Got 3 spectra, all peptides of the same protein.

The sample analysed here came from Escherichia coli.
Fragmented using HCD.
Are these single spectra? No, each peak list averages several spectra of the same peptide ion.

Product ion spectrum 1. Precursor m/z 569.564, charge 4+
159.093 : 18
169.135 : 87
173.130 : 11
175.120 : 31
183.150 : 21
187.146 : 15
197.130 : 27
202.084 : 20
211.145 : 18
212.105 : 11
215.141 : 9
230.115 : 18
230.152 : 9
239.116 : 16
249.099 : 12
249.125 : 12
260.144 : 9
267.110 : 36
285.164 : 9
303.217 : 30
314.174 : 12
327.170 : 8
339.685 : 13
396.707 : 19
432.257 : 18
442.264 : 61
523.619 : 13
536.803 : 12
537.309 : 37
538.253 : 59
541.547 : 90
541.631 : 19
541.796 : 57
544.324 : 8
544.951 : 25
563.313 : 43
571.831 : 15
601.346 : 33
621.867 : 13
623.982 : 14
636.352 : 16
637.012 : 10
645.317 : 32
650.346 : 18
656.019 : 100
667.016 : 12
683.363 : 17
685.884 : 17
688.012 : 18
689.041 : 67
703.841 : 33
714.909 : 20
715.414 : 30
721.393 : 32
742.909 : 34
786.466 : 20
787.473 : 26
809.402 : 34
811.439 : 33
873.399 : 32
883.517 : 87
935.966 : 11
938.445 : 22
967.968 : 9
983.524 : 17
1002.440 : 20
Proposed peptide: IPVGSTVHNVEMKPGKGGQLAR [high]
Identified fragments: y1 = 175.120; a2 = 183.150; b2 = 211.145; y9^2+ = 442.264; b6-H2O = 537.309; y5 = 544.324; y11-NH3^2+ = 563.313; y11^2+ = 571.831; y6 = 601.346; y12^2+ = 636.352; y18^3+ = 637.012; y19^3+ = 656.019; y13^2+ = 685.884; y20^3+ = 689.041; y21^3+ = 721.393; y14^2+ = 742.909; y8 = 786.466; y15^2+ = 811.439; y9 = 883.517; y19^2+ = 983.524

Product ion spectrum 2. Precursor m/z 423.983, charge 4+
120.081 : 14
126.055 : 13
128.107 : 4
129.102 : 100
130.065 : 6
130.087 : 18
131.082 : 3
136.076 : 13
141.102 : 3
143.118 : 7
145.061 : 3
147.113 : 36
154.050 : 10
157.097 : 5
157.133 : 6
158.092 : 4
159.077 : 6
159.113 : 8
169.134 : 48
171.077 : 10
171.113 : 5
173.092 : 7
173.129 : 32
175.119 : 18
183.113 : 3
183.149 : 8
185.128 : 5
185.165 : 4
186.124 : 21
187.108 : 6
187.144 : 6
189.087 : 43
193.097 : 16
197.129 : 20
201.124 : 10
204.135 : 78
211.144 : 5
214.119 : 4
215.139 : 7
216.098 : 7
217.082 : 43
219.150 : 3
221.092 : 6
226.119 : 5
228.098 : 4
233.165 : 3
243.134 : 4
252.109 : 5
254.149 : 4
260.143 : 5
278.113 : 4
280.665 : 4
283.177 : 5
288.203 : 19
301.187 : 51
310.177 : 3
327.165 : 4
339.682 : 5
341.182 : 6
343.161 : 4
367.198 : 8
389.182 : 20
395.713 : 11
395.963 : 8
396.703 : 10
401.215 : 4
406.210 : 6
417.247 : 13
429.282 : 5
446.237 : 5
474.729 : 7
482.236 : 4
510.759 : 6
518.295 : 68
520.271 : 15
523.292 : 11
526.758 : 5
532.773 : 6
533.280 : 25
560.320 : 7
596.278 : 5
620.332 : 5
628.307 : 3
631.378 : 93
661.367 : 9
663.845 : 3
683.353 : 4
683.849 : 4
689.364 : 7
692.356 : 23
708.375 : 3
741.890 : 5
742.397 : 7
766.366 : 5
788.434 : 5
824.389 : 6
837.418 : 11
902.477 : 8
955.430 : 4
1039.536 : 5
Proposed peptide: IPVGSTVHNVEMKPGK [high]
Identified fragments: y1-H2O = 129.102; y1-NH3 = 130.087; y1 = 147.113; a2 = 183.149; y2-H2O = 186.124; y2-NH3 = 187.108; y2 = 204.135; b2 = 211.144; internal PVG = 254.149; y5^2+ = 280.665; y3-H2O = 283.177; y3 = 301.187; internal PVGS = 341.182; internal NVE = 343.161; internal EMK = 389.182; y15^4+ = 395.713; y15^4+ isotope = 395.963; y4 = 429.282; y9^2+ = 520.271; y5 = 560.320; y11^2+ = 620.332; y12^2+ = 663.845; y13-H2O^2+ = 683.353; y13-NH3^2+ = 683.849; y6 = 689.364; y13^2+ = 692.356; y14^2+ = 741.890; y14^2+ isotope = 742.397; y7 = 788.434; y8 = 902.477; y9 = 1039.536

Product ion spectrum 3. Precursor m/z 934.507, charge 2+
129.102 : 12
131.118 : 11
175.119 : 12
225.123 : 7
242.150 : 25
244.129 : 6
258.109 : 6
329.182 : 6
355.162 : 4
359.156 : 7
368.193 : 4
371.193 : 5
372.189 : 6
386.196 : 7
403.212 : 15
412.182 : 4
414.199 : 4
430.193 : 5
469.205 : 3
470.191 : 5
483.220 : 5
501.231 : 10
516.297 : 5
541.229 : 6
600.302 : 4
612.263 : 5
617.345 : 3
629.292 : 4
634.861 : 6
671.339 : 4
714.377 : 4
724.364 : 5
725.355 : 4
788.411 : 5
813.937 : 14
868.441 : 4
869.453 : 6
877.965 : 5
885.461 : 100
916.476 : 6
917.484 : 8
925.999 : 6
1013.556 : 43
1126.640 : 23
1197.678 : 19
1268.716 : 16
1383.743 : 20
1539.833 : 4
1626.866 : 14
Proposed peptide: IQSGVDAAIKPGNTLPMR [high]
Identified fragments: y1 = 175.119; b2-NH3 = 225.123; b2 = 242.150; internal SGV = 244.129; internal DAA = 258.109; b3 = 329.182; internal SGVD = 359.156; b4-H2O = 368.193; internal DAAI = 371.193; internal QSGV = 372.189; y3 = 403.212; y4 = 516.297; b6 = 600.302; y5 = 617.345; y12^2+ = 634.861; b7 = 671.339; b8-H2O = 724.364; b8-H2O isotope = 725.355; y7 = 788.411; y16^2+ = 813.937; y8-NH3 = 868.441; y17-NH3^2+ = 869.453; y17^2+ = 877.965; y8 = 885.461; parent-NH3^2+ = 925.999; y9 = 1013.556; y10 = 1126.640; y11 = 1197.678; y12 = 1268.716; y13 = 1383.743; y15 = 1539.833; y16 = 1626.866

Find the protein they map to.
Large ribosomal subunit protein uL2 (rplB, P60422).

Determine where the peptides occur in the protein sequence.
IQSGVDAAIKPGNTLPMR (116-133), IPVGSTVHNVEMKPGK (135-150), IPVGSTVHNVEMKPGKGGQLAR (135-156).

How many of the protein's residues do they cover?
40 of 273 residues, which is 15%.